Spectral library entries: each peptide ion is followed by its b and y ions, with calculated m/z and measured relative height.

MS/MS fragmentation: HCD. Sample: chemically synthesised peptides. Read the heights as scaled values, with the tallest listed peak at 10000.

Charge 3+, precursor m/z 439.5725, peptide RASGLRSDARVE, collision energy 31
1. 148.060 1500 y1
2. 228.146 400 b2
3. 247.129 800 y2
4. 315.178 300 b3
5. 321.196 1700 b6(2+)
6. 364.712 400 b7(2+)
7. 372.199 3401 b4
8. 403.230 300 y3
9. 416.717 200 y7(2+)
10. 422.225 10000 b8(2+)
11. 457.744 1600 b9(2+)
12. 473.259 200 y8(2+)
13. 474.267 7100 y4
14. 485.283 1801 b5
15. 501.770 200 y9(2+)
16. 545.286 1600 y10(2+)
17. 580.805 2800 y11(2+)
18. 589.294 1100 y5
19. 676.326 2800 y6

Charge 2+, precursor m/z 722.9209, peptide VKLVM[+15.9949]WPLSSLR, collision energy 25
1. 228.171 6001 b2
2. 341.255 3999 b3
3. 440.323 2000 b4
4. 672.404 10000 y6
5. 673.387 6001 y11(2+)
6. 773.438 3999 b6
7. 858.483 7998 y7
8. 1005.519 7998 y8
9. 1104.587 6001 y9
10. 1217.671 7998 y10

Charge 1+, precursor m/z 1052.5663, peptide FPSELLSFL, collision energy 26
1. 245.128 1400 b2
2. 461.203 4399 b4
3. 574.287 7500 b5
4. 687.371 10000 b6
5. 774.403 4900 b7
6. 905.498 1500 y8
7. 921.472 6099 b8

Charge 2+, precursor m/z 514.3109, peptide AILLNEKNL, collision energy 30
1. 132.102 900 y1
2. 185.128 10000 b2
3. 246.145 900 y2
4. 298.213 5000 b3
5. 374.240 1899 y3
6. 411.297 300 b4
7. 422.250 1300 y7(2+)
8. 503.282 1700 y4
9. 617.325 6201 y5
10. 654.382 300 b6
11. 730.409 5898 y6
12. 782.477 400 b7
13. 843.493 7100 y7
14. 896.520 700 b8

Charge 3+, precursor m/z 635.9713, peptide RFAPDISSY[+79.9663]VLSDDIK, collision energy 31
1. 147.113 1500 y1
2. 260.197 2100 y2
3. 375.214 1801 b3
4. 394.208 600 b7(2+)
5. 490.251 900 y4
6. 560.252 1300 y9(2+)
7. 577.283 5098 y5
8. 587.294 10000 b5
9. 603.768 500 y10(2+)
10. 608.774 200 b10(2+)
11. 690.367 3899 y6
12. 700.378 4299 b6
13. 787.410 3501 b7
14. 789.435 2200 y7
15. 874.442 800 b8
16. 1032.465 1300 y8
17. 1117.471 1200 b9
18. 1119.497 1400 y9
19. 1206.529 800 y10
20. 1216.540 800 b10

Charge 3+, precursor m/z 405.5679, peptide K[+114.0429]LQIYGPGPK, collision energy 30
1. 147.113 4099 y1
2. 199.624 1500 y4(2+)
3. 228.134 1200 y5(2+)
4. 244.166 3301 y2
5. 301.187 1801 y3
6. 309.666 800 y6(2+)
7. 356.229 3401 b2
8. 398.240 6699 y4
9. 455.261 9600 y5
10. 484.288 6299 b3
11. 597.372 1500 b4
12. 618.325 10000 y6
13. 731.409 5000 y7
14. 859.467 1100 y8

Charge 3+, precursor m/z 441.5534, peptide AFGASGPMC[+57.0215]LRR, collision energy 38
1. 175.119 8901 y1
2. 219.113 2400 b2
3. 276.134 1300 b3
4. 416.718 2000 y6(2+)
5. 445.228 2600 y7(2+)
6. 488.744 4299 y8(2+)
7. 524.263 2200 y9(2+)
8. 552.774 10000 y10(2+)
9. 604.335 400 y4
10. 626.308 900 y11(2+)
11. 735.375 300 y5